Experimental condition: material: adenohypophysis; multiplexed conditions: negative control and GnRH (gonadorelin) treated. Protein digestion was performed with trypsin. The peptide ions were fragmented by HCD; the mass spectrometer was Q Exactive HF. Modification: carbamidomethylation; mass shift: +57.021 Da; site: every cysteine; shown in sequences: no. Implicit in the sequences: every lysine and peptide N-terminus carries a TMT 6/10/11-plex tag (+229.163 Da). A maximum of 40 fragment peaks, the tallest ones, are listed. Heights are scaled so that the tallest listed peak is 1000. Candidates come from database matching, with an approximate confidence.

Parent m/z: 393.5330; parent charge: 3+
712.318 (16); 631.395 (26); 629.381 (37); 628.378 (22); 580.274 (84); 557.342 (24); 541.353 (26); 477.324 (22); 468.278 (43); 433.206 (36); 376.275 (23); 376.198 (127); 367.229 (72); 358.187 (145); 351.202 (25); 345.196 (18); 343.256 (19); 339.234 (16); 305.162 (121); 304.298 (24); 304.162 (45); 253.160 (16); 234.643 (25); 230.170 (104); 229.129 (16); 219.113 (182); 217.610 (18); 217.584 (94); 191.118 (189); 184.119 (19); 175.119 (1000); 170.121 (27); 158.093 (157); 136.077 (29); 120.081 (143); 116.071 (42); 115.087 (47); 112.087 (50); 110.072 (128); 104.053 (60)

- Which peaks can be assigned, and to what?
  175.119 → y1 +R
304.162 → y2 +E
433.206 → y3 +E
580.274 → y4 +F
367.229 → b1 +H
184.119 → b1²⁺
468.278 → b2 +T
234.643 → b2²⁺
158.093 → y1-NH3
339.234 → a1
104.053 → imm M
110.072 → imm H
112.087 → imm R-NH3
120.081 → imm F
230.170 → tag ion

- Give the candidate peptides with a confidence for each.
  1. HTMFEER [99%]

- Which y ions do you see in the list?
  y1, y2, y3 and y4.

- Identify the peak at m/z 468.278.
  What appears at m/z 468.278 is b2, namely the first 2 residues (HT), charge 1+.